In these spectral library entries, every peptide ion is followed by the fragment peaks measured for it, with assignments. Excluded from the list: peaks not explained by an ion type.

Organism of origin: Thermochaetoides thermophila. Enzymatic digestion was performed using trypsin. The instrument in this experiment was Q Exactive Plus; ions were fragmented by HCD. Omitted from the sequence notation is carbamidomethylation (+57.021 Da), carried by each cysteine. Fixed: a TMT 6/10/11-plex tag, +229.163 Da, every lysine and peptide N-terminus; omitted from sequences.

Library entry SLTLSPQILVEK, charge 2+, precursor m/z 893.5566
230.170; 98 [intact tag],
317.201; 25 [b1+],
376.275; 80 [y1+],
430.285; 31 [b2+],
505.316; 44 [y2+],
531.333; 55 [b3+],
604.385; 38 [y3+],
626.409; 19 [b4-H2O+],
644.417; 59 [b4+],
717.472; 31 [y4+],
731.449; 100 [b5+],
830.556; 18 [y5+],
884.551; 18 [precursor-H2O++],
885.057; 28 [precursor-H2O++ 13C],
956.559; 29 [b7+],
1055.665; 100 [y7+],
1069.649; 21 [b8+],
1142.696; 46 [y8+],
1182.724; 24 [b9+]
Estimated probability: 0.99

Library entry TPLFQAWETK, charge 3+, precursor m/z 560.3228
101.071; 6 [imm(Q)],
120.080; 47 [imm(F)],
159.091; 54 [imm(W)],
230.128; 4 [int AW-CO],
230.170; 14 [intact tag],
258.123; 6 [int AW],
276.133; 12 [int FQ],
316.129; 4 [int WE],
331.217; 16 [b1+],
376.275; 39 [y1+],
388.212; 4 [y4-NH3++],
477.322; 73 [y2+],
513.360; 8 [a3+],
541.353; 100 [b3+],
588.354; 20 [y3-H2O+],
606.365; 76 [y3+],
660.428; 9 [a4+],
688.422; 51 [b4+],
774.429; 5 [y4-H2O+],
788.489; 5 [a5+],
792.444; 43 [y4+],
816.480; 44 [b5+],
845.464; 3 [y5-H2O+],
859.520; 8 [a6+],
863.482; 22 [y5+],
870.493; 4 [b6-NH3+],
887.517; 50 [b6+]
Estimated probability: 0.99

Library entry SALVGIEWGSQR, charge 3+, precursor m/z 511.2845
102.055; 3 [imm(E)],
143.118; 9 [int GI-CO],
159.091; 21 [imm(W)],
171.112; 4 [int GI],
175.119; 12 [y1+],
230.170; 5 [intact tag],
286.150; 3 [y2-NH3+],
303.177; 3 [y2+],
308.645; 7 [y5-NH3++],
317.202; 3 [b1+],
388.238; 17 [b2+],
390.208; 6 [y3+],
430.203; 4 [y4-NH3+],
447.230; 48 [y4+],
473.327; 8 [a3+],
501.322; 54 [b3+],
572.397; 3 [a4+],
600.391; 24 [b4+],
616.283; 4 [y5-NH3+],
633.309; 58 [y5+],
657.412; 100 [b5+],
742.502; 5 [a6+],
744.342; 10 [y6-H2O+],
762.352; 40 [y6+],
770.496; 16 [b6+],
899.539; 16 [b7+],
932.457; 10 [y8+]
Estimated probability: 0.99

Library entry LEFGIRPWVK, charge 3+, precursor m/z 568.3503
120.080; 16 [imm(F)],
230.170; 59 [intact tag],
315.258; 13 [a1+],
343.253; 20 [b1+],
376.275; 60 [y1+],
379.741; 12 [y4++],
449.278; 9 [y5-NH3++],
472.296; 31 [b2+],
473.289; 64 [b6++],
475.343; 43 [y2+],
616.378; 39 [y8++],
619.364; 12 [b3+],
661.422; 21 [y3+],
676.385; 56 [b4+],
680.898; 22 [y9++],
681.401; 24 [y9++ 13C],
758.475; 100 [y4+],
761.474; 10 [a5+],
789.470; 26 [b5+],
928.543; 26 [b6-NH3+]
Estimated probability: 0.99

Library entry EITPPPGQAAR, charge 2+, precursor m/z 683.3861
175.118; 18 [y1+],
230.169; 64 [intact tag],
331.216; 19 [a1+],
359.212; 43 [b1+],
444.300; 12 [a2+],
472.296; 25 [b2+],
555.334; 11 [b3-H2O+],
573.343; 61 [b3+],
599.324; 8 [y6+],
652.386; 8 [b4-H2O+],
674.387; 73 [precursor-H2O++],
696.377; 12 [y7+],
776.407; 12 [y8-NH3+],
793.430; 100 [y8+],
894.476; 38 [y9+],
1007.562; 32 [y10+]
Estimated probability: 0.99